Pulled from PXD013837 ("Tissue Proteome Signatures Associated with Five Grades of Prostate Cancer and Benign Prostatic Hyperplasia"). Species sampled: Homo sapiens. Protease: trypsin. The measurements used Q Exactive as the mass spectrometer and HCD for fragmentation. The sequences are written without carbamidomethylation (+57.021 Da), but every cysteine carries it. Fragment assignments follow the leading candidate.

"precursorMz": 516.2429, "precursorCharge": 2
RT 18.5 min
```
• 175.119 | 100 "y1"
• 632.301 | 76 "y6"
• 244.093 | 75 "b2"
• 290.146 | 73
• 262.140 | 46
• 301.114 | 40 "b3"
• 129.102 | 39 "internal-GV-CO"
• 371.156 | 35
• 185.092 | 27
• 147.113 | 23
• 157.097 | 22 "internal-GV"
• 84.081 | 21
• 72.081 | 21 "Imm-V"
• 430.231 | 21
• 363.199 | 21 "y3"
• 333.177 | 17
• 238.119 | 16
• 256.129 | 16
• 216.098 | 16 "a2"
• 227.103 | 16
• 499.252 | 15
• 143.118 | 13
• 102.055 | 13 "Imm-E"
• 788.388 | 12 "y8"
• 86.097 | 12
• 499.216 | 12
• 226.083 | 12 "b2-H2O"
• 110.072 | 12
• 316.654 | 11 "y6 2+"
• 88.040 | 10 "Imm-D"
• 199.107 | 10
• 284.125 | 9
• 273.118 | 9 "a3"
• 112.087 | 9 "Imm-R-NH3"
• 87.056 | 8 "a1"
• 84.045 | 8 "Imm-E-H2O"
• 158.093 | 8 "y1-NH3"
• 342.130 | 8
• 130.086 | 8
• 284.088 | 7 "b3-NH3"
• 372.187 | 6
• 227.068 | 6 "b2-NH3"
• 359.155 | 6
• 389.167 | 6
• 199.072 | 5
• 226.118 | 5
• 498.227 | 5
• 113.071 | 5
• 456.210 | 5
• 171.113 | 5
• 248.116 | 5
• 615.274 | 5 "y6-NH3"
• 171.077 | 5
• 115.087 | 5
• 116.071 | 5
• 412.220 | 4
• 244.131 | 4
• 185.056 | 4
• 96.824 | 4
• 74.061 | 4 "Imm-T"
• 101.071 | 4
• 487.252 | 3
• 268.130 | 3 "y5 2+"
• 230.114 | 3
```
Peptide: NEGVPGDSTR
Estimated confidence: firm, 99%
Modifications: none
Mass error: +3.2 ppm
Matched intensity: 51%
Source protein: Beta-microseminoprotein (MSMB, P08118)
Position in protein: 27-36
Stretches of unproven order: N1-E2, G6-D7, S8-T9